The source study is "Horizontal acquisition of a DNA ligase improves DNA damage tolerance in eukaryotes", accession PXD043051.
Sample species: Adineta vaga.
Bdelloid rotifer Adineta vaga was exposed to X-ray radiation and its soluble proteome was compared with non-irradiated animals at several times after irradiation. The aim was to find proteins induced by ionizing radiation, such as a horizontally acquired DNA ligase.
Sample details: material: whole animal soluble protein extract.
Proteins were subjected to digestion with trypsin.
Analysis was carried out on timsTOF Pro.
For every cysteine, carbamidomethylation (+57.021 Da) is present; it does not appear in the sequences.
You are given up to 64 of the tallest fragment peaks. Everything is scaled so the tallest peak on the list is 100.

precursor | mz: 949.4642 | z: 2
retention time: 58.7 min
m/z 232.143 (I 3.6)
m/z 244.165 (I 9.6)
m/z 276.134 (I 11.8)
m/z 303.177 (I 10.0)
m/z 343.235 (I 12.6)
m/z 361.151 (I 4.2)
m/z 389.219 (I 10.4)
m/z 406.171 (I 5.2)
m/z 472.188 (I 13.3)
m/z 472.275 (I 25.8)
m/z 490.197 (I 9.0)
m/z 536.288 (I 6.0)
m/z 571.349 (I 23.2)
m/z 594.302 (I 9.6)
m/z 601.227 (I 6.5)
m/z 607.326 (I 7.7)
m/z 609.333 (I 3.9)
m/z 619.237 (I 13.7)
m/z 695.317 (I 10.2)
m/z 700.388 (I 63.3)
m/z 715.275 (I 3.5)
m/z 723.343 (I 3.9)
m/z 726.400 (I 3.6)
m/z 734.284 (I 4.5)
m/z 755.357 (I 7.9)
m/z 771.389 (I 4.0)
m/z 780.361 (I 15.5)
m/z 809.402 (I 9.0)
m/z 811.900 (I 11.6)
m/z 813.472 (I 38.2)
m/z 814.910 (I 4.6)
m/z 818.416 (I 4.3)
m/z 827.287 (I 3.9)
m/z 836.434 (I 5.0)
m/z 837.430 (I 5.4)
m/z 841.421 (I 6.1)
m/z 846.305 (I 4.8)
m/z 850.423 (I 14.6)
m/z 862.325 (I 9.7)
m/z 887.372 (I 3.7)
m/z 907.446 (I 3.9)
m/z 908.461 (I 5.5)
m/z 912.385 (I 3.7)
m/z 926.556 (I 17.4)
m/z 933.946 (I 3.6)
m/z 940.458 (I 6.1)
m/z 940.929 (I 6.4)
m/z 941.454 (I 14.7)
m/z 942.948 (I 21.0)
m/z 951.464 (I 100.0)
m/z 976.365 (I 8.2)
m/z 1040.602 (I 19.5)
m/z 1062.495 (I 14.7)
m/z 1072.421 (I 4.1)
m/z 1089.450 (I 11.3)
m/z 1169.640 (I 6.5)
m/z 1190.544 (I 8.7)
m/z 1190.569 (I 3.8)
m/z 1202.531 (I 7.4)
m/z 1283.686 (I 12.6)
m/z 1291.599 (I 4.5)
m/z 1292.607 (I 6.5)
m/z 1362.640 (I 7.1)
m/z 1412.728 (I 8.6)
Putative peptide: FQLFATQNPAGEQYAGR
Match confidence: 99%
Alternatives: nothing close
Elemental formula: C85H124N24O26 | Calculated mass: 1896.9119 Da | Bonds covered: 11 of 16 | Precursor neutral mass: 1896.914 Da | Stretches of unproven order: F1-Q2, N8-A10, Q13-Y14, G16-R17
Ions assigned:
m/z 780.36: y7
m/z 1062.50: y10
m/z 276.13: b2
m/z 811.90: y15++
m/z 389.22: b3
m/z 303.18: y3
m/z 594.30: y5
m/z 1190.54: y11
m/z 755.36: y14++
m/z 607.33: b5
m/z 1362.64: y13
m/z 1292.61: y12 M+1
m/z 940.46: prec-H2O++
m/z 536.29: b4
m/z 836.43: b7
m/z 1291.60: y12
m/z 818.42: b7-H2O
m/z 723.34: y6
m/z 232.14: y2